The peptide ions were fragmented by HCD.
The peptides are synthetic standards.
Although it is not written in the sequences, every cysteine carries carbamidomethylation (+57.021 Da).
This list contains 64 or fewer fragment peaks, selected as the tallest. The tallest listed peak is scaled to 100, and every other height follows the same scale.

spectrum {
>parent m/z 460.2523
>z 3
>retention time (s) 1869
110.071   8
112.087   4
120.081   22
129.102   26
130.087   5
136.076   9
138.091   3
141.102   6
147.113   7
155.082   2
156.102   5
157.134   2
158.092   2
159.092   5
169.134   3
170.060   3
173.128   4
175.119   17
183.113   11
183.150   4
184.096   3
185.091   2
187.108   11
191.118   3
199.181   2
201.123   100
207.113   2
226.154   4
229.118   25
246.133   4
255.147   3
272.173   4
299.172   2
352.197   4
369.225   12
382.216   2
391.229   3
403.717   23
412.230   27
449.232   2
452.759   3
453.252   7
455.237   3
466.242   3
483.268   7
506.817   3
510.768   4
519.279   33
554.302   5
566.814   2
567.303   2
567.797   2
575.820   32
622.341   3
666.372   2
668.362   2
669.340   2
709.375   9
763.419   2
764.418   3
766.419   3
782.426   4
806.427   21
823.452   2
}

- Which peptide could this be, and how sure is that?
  {"DLLDVPSRNPPR": 0.99}

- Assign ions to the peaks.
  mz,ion
175.12,y1
272.17,y2
369.23,y3
483.27,y4
823.45,y7
412.23,y7^2
519.28,y9^2
575.82,y10^2
229.12,b2
158.09,y1-NH3
255.15,y2-NH3
352.20,y3-NH3
466.24,y4-NH3
622.34,y5-NH3
709.38,y6-NH3
806.43,y7-NH3
403.72,y7-NH3^2
452.76,y8-H2O^2
453.25,y8-NH3^2
510.77,y9-NH3^2
566.81,y10-H2O^2
567.30,y10-NH3^2
201.12,a2
185.09,int. PS
455.24,int. PSRN
112.09,imm R-NH3

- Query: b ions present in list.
  b2.

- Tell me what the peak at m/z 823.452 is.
  The peak at m/z 823.452 is the ion y7, which here means the last 7 residues (PSRNPPR), charge 1+.